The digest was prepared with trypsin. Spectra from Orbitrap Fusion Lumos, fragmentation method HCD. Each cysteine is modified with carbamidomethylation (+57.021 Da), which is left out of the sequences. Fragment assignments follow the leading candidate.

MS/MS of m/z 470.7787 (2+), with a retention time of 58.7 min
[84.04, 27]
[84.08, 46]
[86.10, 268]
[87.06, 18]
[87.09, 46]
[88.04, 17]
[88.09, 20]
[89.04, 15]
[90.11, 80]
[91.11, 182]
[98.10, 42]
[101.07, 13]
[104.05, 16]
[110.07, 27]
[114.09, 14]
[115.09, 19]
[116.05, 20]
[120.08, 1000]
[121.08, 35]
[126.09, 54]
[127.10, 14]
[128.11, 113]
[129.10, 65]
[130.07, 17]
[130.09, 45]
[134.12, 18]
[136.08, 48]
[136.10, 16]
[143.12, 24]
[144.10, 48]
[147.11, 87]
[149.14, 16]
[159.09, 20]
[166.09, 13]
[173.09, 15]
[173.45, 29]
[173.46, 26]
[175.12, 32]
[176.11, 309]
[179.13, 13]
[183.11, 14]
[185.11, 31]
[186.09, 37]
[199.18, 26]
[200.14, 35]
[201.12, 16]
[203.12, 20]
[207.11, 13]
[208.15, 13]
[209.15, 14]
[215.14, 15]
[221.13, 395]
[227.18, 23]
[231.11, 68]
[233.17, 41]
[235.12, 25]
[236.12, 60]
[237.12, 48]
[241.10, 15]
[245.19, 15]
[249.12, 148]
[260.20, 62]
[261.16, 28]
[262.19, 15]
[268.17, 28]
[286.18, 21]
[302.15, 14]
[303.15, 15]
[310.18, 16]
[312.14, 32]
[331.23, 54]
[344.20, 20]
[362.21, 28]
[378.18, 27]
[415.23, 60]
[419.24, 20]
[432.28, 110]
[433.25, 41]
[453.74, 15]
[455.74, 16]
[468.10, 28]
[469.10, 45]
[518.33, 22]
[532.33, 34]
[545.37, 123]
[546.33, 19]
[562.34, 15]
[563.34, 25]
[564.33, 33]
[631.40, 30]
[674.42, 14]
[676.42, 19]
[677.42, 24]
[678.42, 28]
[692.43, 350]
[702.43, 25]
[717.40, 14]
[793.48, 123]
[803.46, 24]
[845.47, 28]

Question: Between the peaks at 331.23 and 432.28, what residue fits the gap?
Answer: For a gap of 101.05, the match is threonine (T), with residue mass 101.05.

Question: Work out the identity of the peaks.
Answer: 147.11 y1, 260.20 y2, 331.23 y3, 432.28 y4, 545.37 y5, 692.43 y6, 793.48 y7, 249.12 b2, 129.10 y1-H2O, 130.09 y1-NH3, 674.42 y6-H2O, 231.11 b2-H2O, 378.18 b3-H2O, 221.13 a2, 173.09 internal TA, 215.14 internal LT, 233.17 internal FL-CO, 261.16 internal FL, 268.17 internal LTA-H2O, 286.18 internal LTA, 344.20 internal TFL-H2O, 362.21 internal TFL, 433.25 internal FLTA, 84.08 immonium K-NH3, 86.10 immonium L/I, 120.08 immonium F

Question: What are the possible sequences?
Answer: FTFLTALK
Confidence in the match: 99%

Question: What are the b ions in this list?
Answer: b2.

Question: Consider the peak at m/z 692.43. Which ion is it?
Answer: The ion y6 accounts for m/z 692.43: the last 6 residues (FLTALK), charge 1+.

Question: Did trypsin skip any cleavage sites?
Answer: The peptide contains none.